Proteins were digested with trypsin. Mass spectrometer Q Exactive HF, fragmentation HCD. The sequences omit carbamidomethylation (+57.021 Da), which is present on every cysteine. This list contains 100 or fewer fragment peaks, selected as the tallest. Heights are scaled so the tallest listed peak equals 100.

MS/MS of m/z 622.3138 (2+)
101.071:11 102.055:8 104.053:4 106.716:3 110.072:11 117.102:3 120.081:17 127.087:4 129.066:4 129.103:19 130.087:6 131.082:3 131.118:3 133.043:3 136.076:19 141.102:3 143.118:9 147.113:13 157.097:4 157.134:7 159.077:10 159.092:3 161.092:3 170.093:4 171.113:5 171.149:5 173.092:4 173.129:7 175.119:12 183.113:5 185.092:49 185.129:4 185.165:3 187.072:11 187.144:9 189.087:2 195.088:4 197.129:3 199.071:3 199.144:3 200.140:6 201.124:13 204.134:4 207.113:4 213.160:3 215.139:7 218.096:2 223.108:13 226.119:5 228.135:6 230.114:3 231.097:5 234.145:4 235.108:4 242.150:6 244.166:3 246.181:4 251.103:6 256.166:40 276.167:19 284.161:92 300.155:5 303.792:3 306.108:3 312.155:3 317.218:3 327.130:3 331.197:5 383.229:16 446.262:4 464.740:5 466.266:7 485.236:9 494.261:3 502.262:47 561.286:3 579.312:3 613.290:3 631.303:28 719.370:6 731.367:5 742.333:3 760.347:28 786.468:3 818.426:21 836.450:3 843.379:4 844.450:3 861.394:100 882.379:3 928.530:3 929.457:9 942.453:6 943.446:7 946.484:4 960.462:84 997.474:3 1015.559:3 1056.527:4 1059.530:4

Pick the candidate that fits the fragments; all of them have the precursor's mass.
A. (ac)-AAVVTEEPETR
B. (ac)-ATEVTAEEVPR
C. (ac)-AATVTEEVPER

A, that is, (ac)-AAVVTEEPETR. b and y ions matched: 11 for A, 1 for B and 3 for C.

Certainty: almost certain
Ions assigned: {"102.055": "imm(E)", "143.118": "int(AV-CO)", "157.097": "a(2)", "171.113": "int(AV)", "171.149": "int(VV-CO)", "173.129": "int(VT-CO)", "175.119": "y(1)", "183.113": "int(VT-H2O)", "185.092": "b(2)", "199.144": "int(VV)", "201.124": "int(VT)", "231.097": "int(TE)", "256.166": "a(3)", "276.167": "y(2)", "284.161": "b(3)", "383.229": "b(4)", "466.266": "b(5)-H2O", "485.236": "y(4)-NH3", "502.262": "y(4)", "613.290": "y(5)-H2O", "631.303": "y(5)", "742.333": "y(6)-H2O", "760.347": "y(6)", "843.379": "y(7)-H2O", "861.394": "y(7)", "942.453": "y(8)-H2O", "960.462": "y(8)", "1059.530": "y(9)"}